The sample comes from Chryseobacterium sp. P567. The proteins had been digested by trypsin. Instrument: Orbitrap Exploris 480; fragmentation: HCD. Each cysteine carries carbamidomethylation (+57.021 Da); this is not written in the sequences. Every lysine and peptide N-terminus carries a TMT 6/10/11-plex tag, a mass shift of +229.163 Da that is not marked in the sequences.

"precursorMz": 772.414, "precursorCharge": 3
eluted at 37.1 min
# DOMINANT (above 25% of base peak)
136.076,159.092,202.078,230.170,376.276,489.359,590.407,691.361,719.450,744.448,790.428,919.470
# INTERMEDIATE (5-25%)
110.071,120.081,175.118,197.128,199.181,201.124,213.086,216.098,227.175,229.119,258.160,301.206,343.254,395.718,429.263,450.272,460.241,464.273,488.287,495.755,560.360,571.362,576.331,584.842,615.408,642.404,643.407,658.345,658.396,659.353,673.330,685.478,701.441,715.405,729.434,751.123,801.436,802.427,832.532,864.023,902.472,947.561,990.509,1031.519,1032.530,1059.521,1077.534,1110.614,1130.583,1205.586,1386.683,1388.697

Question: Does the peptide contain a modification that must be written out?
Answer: None.

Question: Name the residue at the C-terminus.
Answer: Lysine, i.e. K.

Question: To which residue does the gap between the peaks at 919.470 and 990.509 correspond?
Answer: The residue matching the gap of 71.039 is alanine (A), residue mass 71.037.

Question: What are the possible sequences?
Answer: {"AQFDVEASQYDIETIK": 0.99}

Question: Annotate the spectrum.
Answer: y1 376.276; y2 489.359; y3 590.407; y4 719.450; y5 832.532; y6 947.561; y7 1110.614; b1 301.206; b2 429.263; b3 576.331; b4 691.361; b5 790.428; b6 919.470; b7 990.509; b8 1077.534; b9 1205.586; y4-H2O 701.441; b8-H2O 1059.521; int. VE-CO 201.124; int. SQ 216.098; int. VE 229.119; imm F 120.081; imm Y 136.076; cleaved tag 230.170

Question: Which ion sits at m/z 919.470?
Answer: The m/z 919.470 peak is b6, meaning the first 6 residues (AQFDVE), charge 1+.